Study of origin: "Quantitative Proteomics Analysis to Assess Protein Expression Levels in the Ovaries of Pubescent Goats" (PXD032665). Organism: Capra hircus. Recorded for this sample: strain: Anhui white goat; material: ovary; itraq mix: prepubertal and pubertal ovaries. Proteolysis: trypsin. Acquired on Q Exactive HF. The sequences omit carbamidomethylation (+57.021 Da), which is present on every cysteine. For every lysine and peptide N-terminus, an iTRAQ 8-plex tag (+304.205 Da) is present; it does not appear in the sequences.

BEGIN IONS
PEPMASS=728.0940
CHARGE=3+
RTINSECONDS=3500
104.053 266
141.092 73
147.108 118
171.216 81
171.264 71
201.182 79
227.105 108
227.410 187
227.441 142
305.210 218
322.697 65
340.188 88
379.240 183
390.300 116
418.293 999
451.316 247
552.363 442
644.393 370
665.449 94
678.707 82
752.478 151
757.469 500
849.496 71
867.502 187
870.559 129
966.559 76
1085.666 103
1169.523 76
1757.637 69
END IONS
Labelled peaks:
451.316: y1+ +K
552.363: y2+ +T
665.449: y3+ +L
752.478: y4+ +S
867.502: y5+ +D
966.559: y6+ +V
418.293: b1+ +I
644.393: b3+ +PE
757.469: b4+ +L
870.559: b5+ +L
1085.666: b8+ +ASG
849.496: y5-H2O+
390.300: a1+
104.053: M immonium
305.210: whole tag
Peptide: IPELLASGMVDSLTK
Conf.: very high
Elemental formula: C83[13C]14H168N22[15N]2O29S
Monoisotopic mass: 2181.2540 Da
Mass error: +2.8 ppm
Intensity explained: 74%
Observed mass: 2181.260 Da